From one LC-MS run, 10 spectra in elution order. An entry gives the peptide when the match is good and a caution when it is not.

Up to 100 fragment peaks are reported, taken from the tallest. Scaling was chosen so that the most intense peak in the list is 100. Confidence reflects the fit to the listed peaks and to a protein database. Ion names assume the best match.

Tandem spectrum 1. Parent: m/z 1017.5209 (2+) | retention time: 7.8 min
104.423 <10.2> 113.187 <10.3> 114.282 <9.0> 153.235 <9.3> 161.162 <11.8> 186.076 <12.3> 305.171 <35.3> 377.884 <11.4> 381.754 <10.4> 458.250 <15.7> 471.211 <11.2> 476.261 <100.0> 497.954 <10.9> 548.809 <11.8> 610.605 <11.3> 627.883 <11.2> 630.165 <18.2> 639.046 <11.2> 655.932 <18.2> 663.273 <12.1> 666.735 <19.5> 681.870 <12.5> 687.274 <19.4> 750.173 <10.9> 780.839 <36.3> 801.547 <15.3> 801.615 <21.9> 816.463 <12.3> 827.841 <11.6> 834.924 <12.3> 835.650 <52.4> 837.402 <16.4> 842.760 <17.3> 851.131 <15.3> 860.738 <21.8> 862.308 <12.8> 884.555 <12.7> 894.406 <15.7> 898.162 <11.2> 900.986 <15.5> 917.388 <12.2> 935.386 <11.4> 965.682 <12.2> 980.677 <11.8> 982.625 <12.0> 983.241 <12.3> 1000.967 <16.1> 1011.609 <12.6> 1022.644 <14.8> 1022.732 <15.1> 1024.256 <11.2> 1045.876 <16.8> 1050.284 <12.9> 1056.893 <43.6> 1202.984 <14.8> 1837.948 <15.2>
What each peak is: -
Interpretation: no reliable match

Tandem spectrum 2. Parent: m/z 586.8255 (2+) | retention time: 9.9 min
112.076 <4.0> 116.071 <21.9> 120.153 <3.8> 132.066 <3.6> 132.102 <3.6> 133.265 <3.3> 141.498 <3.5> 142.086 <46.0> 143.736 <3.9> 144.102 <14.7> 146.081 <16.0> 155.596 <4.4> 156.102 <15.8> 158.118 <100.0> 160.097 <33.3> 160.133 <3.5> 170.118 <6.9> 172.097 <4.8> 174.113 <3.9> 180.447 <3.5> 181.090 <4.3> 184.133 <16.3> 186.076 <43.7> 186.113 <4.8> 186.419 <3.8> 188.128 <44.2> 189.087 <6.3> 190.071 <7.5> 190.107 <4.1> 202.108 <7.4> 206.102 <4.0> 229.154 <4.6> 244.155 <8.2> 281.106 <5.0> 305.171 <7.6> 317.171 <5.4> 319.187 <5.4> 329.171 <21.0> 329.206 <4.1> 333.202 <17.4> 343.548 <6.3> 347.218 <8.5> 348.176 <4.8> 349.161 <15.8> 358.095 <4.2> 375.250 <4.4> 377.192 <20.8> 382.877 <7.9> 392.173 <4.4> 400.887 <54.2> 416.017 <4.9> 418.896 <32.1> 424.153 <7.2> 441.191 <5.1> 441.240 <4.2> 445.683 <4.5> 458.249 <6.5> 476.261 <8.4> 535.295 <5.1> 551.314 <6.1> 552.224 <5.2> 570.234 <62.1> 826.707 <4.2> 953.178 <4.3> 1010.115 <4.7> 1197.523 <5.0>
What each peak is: -
Interpretation: no confident match

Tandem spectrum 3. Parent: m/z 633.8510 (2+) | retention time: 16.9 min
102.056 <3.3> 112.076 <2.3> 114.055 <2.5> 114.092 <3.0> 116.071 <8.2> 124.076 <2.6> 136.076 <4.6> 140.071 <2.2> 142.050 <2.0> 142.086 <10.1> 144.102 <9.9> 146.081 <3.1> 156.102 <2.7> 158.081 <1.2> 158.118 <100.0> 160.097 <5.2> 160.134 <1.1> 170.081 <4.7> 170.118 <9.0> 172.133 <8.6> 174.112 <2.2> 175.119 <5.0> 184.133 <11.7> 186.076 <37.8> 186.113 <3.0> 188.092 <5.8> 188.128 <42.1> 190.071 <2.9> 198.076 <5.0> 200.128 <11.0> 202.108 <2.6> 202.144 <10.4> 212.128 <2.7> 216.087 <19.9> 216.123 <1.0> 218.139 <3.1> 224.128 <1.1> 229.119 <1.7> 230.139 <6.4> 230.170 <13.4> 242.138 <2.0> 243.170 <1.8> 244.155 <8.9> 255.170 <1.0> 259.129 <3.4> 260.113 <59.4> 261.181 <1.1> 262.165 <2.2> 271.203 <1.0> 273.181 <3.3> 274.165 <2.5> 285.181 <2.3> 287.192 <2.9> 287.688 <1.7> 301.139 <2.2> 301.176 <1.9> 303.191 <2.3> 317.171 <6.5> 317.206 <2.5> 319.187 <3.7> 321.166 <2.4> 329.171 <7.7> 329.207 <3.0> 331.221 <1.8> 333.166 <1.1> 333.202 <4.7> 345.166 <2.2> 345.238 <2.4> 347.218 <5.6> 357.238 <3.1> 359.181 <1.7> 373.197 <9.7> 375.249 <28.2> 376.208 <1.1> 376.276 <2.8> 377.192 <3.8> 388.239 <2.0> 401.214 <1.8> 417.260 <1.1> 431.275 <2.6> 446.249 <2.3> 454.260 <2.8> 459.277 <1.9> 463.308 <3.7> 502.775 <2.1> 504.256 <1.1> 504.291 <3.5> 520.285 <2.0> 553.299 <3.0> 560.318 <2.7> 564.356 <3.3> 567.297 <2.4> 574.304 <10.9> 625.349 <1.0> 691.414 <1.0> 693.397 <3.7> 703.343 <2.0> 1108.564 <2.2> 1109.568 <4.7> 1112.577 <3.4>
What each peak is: 376.276 y1 +K[+229.1629], 463.308 y2 +S, 564.356 y3 +T, 693.397 y4 +E, 287.192 b1 +[+229.1629]-G, 388.239 b2 +T, 459.277 b3 +A, 574.304 b4 +D, 703.343 b5 +E, 102.056 imm(E), 230.170 intact tag
Interpretation: [+229.1629]-GTADETSK[+229.1629] (0.85)
Matched intensity: 8%
From protein: AP-2 complex subunit mu (Ap2m1, P84091)

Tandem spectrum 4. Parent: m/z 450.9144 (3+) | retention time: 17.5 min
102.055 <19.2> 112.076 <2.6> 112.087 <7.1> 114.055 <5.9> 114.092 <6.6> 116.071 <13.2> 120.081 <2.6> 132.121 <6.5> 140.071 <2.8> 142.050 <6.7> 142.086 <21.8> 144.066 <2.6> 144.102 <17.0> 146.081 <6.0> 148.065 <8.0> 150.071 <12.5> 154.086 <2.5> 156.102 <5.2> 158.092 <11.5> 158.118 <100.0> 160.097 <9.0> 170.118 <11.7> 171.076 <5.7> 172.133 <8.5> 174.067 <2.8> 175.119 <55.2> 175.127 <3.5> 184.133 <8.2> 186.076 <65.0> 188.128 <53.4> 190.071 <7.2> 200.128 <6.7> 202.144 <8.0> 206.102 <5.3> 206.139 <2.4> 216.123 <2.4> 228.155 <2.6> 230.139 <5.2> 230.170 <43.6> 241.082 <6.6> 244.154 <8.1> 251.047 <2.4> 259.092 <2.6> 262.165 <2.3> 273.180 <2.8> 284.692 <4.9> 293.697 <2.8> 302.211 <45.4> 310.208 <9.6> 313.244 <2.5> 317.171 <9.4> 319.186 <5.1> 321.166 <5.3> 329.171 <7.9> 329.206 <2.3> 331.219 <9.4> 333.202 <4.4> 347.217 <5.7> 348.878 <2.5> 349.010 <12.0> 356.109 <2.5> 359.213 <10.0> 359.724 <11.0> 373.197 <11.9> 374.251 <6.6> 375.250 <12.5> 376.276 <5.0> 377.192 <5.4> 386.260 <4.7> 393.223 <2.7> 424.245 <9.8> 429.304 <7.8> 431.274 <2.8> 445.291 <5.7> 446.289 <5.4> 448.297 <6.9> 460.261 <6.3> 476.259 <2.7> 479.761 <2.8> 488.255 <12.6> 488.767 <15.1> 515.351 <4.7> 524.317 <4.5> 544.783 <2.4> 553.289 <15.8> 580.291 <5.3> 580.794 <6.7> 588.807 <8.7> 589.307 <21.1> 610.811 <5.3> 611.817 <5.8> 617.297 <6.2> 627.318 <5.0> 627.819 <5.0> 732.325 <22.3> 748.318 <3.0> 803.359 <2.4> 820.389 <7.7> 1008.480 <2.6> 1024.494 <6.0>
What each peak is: -
Interpretation: not identified

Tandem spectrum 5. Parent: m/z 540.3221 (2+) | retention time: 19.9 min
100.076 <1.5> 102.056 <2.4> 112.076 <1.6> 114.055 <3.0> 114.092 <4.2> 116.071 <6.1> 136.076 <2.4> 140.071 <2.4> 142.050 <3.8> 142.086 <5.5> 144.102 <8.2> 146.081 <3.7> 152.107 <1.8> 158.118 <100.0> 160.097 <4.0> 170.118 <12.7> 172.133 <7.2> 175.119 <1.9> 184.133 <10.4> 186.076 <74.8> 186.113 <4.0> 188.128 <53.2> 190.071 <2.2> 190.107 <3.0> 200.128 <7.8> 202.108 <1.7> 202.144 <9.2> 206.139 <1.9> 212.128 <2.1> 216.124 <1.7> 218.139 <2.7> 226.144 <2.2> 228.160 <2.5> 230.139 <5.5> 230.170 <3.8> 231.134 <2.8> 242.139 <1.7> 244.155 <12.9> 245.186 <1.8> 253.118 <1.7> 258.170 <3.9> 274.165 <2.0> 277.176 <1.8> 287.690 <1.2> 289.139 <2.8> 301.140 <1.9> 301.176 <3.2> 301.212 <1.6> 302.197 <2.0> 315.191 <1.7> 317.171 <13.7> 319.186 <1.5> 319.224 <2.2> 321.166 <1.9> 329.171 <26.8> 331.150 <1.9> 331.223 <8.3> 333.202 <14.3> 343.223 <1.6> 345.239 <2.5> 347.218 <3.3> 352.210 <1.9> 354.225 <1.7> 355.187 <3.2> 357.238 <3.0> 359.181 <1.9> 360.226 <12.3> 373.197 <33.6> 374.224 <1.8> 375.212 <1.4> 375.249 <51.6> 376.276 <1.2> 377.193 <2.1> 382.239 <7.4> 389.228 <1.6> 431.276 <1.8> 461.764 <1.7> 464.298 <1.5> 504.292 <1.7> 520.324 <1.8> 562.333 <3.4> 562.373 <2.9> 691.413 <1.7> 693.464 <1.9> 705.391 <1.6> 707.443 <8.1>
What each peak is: -
Interpretation: unidentified

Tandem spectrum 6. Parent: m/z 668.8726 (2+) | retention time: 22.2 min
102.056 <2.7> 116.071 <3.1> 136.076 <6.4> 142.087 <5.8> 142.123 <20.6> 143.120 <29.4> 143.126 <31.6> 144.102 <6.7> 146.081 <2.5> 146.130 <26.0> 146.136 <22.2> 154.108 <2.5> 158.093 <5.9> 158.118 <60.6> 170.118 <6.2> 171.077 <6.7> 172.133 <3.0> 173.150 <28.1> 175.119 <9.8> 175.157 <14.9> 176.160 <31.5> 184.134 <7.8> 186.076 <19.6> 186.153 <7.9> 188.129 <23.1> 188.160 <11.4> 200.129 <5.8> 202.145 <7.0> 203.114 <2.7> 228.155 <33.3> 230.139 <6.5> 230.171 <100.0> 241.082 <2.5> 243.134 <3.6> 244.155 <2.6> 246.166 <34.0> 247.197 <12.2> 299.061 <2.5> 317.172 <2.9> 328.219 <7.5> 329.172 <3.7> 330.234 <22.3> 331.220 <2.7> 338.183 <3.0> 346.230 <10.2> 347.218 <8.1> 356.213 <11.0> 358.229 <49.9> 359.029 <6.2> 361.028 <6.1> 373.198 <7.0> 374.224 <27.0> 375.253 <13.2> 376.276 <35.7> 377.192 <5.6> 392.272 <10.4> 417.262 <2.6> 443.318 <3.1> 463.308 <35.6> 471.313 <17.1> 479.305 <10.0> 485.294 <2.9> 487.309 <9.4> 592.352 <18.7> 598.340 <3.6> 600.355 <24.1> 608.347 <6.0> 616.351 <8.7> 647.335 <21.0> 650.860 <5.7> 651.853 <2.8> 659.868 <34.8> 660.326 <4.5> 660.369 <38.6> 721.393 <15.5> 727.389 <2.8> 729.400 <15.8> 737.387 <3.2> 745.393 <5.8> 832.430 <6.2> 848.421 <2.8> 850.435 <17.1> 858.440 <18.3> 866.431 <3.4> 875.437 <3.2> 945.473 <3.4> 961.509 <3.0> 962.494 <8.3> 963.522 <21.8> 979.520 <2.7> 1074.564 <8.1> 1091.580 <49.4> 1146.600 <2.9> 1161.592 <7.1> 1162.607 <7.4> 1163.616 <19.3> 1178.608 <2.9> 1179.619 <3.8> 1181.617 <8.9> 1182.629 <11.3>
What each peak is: 376.276 y1 +K[+229.1629], 592.352 y3 +SE, 721.393 y4 +E, 850.435 y5 +E, 963.522 y6 +I, 374.224 b2 +[+229.1629]-GS, 487.309 b3 +I, 616.351 b4 +E, 745.393 b5 +E, 832.430 b6 +S, 356.213 b2-H2O, 598.340 b4-H2O, 727.389 b5-H2O, 346.230 a2, 659.868 parent-H2O 2+, 102.056 imm(E), 230.171 intact tag, 660.369 parent-H2O 2+ isotope
Interpretation: [+229.1629]-GSIEESEK[+229.1629] (0.40); else [+229.1629]-GSIESEEK[+229.1629] (0.20)

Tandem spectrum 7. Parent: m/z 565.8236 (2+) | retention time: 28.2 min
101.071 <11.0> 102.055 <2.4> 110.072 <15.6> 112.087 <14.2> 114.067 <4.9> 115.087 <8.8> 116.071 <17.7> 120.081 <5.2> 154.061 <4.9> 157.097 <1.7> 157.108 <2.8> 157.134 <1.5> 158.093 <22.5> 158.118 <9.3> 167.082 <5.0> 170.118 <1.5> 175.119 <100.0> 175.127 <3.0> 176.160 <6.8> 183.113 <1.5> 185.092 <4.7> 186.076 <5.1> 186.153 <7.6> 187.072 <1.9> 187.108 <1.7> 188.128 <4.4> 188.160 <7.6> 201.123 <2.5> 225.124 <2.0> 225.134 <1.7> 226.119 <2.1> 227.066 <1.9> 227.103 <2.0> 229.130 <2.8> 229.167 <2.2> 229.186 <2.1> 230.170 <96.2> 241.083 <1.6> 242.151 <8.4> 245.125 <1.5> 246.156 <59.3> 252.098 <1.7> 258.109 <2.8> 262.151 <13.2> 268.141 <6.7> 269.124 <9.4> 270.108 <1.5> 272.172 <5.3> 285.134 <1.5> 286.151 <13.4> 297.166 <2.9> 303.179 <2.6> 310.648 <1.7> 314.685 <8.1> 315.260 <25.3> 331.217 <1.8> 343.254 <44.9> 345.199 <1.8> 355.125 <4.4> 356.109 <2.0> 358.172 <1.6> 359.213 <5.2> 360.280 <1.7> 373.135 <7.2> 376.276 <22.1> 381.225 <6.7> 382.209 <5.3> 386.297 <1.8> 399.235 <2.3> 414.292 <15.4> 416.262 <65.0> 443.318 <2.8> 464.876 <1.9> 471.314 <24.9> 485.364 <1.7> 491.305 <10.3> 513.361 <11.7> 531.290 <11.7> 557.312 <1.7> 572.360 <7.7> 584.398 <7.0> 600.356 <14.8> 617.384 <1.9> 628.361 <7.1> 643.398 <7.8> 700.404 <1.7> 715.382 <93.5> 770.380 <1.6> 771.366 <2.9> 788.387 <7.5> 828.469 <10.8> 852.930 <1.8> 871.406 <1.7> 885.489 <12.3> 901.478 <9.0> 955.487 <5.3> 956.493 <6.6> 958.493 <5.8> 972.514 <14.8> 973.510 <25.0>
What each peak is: 175.119 y1 +R, 303.179 y2 +Q, 416.262 y3 +L, 531.290 y4 +D, 788.387 y6 +QE, 343.254 b1 +[+229.1629]-L, 471.314 b2 +Q, 600.356 b3 +E, 715.382 b4 +D, 828.469 b5 +L, 157.108 y1-H2O, 158.093 y1-NH3, 286.151 y2-NH3, 399.235 y3-NH3, 770.380 y6-H2O, 771.366 y6-NH3, 315.260 a1, 443.318 a2, 572.360 a3, 557.312 parent-NH3 2+, 242.151 int LQ, 258.109 int QE, 355.125 int QED-H2O, 373.135 int QED, 101.071 imm(Q), 102.055 imm(E), 112.087 imm(R-NH3), 230.170 intact tag
Interpretation: [+229.1629]-LQEDLQR (0.85)
Matched intensity: 57%
From protein: Signal-induced proliferation-associated protein 1 (Sipa1, P46062)

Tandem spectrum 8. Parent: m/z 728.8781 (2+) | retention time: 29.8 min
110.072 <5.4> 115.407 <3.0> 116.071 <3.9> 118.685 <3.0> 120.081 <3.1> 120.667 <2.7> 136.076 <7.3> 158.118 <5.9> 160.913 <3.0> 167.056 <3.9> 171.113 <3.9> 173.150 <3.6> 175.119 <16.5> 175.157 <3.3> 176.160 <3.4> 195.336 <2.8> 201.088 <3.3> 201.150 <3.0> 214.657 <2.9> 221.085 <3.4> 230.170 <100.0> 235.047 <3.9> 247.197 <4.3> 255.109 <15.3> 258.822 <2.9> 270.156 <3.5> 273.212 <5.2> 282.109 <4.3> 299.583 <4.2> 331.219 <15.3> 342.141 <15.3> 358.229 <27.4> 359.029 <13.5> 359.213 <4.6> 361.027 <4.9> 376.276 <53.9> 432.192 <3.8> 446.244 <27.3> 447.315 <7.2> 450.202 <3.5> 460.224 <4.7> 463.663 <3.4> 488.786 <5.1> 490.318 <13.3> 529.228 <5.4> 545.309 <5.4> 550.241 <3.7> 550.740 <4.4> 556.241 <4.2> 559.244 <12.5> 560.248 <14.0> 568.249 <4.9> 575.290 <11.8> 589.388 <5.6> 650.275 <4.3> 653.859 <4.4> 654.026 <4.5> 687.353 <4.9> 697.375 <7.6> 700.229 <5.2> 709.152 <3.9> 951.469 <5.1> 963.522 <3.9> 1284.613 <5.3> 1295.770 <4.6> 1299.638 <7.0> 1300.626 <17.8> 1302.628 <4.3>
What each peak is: -
Interpretation: none found

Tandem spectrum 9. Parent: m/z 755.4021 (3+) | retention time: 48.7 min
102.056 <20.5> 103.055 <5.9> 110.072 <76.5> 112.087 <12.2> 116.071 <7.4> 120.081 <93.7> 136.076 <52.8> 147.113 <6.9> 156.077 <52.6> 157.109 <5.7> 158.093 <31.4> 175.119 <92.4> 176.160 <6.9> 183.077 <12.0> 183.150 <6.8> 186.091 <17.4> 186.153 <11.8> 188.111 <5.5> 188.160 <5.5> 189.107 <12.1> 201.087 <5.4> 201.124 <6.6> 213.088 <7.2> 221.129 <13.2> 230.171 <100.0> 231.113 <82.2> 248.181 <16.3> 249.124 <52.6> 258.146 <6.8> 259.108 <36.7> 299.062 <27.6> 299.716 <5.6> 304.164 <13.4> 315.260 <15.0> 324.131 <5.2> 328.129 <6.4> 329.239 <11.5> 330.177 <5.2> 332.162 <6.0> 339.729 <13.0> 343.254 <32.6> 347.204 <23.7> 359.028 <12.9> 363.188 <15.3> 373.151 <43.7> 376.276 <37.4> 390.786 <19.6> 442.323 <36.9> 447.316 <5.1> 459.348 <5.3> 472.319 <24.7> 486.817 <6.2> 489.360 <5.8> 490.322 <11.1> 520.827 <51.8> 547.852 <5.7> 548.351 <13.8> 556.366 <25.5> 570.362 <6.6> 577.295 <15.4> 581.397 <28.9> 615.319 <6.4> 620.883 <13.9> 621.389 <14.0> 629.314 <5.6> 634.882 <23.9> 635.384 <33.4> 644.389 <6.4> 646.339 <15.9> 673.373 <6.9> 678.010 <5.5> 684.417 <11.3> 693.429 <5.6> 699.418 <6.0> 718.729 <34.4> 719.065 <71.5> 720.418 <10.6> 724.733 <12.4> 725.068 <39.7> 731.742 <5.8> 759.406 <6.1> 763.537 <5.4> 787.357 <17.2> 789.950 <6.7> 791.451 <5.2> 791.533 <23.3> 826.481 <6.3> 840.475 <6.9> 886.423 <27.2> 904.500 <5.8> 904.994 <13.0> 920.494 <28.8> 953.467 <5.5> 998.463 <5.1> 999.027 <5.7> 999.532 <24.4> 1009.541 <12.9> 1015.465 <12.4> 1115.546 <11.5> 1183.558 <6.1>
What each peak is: -
Interpretation: no confident match

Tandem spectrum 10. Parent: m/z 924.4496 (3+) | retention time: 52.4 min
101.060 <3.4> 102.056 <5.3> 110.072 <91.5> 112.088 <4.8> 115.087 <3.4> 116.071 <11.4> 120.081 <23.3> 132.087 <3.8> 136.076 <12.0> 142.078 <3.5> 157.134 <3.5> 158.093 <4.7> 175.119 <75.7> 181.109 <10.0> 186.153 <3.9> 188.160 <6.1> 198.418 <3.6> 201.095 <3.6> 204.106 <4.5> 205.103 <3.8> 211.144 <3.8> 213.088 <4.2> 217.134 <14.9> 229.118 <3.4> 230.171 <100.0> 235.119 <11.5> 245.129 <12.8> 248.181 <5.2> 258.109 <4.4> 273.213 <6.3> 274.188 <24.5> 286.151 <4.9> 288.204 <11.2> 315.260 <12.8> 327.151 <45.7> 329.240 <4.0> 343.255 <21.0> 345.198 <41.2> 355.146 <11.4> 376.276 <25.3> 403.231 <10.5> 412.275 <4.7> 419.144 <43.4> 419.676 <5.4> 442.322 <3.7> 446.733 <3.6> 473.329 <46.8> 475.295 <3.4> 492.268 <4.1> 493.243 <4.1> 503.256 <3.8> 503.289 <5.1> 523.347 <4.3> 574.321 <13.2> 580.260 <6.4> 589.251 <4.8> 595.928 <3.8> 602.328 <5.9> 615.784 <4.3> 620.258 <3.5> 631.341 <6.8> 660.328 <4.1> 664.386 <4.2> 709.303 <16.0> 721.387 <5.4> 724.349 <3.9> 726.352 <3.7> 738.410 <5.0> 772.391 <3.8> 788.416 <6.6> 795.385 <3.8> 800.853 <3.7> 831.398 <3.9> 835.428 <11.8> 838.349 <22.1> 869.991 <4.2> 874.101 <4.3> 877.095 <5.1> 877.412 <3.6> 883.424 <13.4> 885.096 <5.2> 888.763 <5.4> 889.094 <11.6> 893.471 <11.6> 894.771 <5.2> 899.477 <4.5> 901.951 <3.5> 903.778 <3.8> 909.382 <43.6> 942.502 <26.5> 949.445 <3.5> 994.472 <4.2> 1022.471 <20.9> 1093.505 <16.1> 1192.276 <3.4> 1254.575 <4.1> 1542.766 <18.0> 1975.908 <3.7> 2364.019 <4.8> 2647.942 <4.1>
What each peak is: -
Interpretation: unassigned

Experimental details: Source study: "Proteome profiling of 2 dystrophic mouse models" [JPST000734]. The sample comes from Mus musculus. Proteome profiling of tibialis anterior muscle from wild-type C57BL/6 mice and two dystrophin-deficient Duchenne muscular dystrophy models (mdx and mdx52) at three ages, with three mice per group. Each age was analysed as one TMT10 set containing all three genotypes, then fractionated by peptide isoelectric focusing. Recorded for this sample: strain: C57BL/6 background; material: tibialis anterior muscle; health: mixed: healthy and Duchenne muscular dystrophy models; time: 80 weeks of age; multiplexed genotypes: wild type, mdx, mdx52 (3 mice each); fraction: IEF fraction 36. Digestion: trypsin. Tandem mass spectra were obtained on Q Exactive by means of HCD fragmentation.